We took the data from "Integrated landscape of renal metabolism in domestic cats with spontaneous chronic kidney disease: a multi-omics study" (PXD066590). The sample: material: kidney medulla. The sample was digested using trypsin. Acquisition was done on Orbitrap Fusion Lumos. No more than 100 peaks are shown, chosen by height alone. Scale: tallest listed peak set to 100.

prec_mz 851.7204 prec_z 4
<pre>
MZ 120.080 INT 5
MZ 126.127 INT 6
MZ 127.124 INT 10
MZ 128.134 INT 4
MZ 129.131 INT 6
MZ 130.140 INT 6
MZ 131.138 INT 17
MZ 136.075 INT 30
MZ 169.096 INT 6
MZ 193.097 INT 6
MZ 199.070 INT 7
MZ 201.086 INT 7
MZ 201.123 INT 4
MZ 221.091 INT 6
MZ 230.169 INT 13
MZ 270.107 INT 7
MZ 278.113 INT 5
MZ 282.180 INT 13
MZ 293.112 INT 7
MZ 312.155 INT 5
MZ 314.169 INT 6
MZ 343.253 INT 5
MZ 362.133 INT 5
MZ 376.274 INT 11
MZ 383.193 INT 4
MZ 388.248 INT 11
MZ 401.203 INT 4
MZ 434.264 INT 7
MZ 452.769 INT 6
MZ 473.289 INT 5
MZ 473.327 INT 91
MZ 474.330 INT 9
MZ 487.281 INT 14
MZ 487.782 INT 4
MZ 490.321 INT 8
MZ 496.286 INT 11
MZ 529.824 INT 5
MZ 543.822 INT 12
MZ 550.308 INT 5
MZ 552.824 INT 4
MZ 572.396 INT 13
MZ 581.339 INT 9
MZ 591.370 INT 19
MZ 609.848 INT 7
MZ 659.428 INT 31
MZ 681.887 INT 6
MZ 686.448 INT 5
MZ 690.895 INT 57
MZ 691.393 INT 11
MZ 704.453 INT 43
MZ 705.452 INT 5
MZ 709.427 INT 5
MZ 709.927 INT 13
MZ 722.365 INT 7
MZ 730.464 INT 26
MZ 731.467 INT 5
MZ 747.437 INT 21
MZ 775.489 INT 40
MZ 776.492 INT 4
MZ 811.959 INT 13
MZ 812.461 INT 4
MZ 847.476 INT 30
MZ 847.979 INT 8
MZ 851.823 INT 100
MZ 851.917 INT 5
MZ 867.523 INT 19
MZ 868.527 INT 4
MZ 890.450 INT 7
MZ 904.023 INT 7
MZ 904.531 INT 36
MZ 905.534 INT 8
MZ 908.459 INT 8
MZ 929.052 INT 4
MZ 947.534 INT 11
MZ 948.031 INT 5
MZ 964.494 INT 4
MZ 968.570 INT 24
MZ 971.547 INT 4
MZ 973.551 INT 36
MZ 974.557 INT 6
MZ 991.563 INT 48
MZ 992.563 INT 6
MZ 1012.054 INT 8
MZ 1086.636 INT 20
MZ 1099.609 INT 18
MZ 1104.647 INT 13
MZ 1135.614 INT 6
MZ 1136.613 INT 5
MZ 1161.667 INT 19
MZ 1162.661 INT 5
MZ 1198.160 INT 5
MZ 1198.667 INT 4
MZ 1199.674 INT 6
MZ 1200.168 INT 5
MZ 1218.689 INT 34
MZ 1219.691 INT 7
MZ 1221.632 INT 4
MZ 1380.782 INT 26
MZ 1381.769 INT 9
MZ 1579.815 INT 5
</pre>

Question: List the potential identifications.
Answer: (tmt)-LFTLAESLGGYESLAELPAIMTHASVPK(tmt) 99%

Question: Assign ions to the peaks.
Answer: y1 = 376.274, y2 = 473.327, y3 = 572.396, y4 = 659.428, y5 = 730.464, y6 = 867.523, y6++ = 434.264, y7 = 968.570, y8 = 1099.609, y8++ = 550.308, y11 = 1380.782, y11++ = 690.895, y12++ = 747.437, y13++ = 811.959, y14++ = 847.476, y15++ = 904.023, y16++ = 947.534, y17++ = 1012.054, b1 = 343.253, b2 = 490.321, b3 = 591.370, b4 = 704.453, b5 = 775.489, b6 = 904.531, b7 = 991.563, b8 = 1104.647, b9 = 1161.667, b10 = 1218.689, y11-H2O++ = 681.887, b4-H2O = 686.448, b7-H2O = 973.551, b8-H2O = 1086.636, b13-H2O = 1579.815, internal PA = 169.096, internal GY-CO = 193.097, internal AE = 201.086, internal SL = 201.123, internal GY = 221.091, internal GGY = 278.113, internal LPA = 282.180, internal YE = 293.112, internal LAE = 314.169, internal LAES = 401.203, imm(F) = 120.080, imm(Y) = 136.075, whole tag = 230.169, reporter ion = 126.127, reporter ion = 127.124, reporter ion = 128.134, reporter ion = 129.131, reporter ion = 130.140, reporter ion = 131.138, y2 13C = 474.330, y11++ 13C = 691.393, b4 13C = 705.452, y5 13C = 731.467, b5 13C = 776.492, y13++ 13C = 812.461, y14++ 13C = 847.979, y6 13C = 868.527, b6 13C = 905.534, y16++ 13C = 948.031, b7-H2O 13C = 974.557, b7 13C = 992.563, b9 13C = 1162.661, b10 13C = 1219.691

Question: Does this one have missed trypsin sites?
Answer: Count: 0.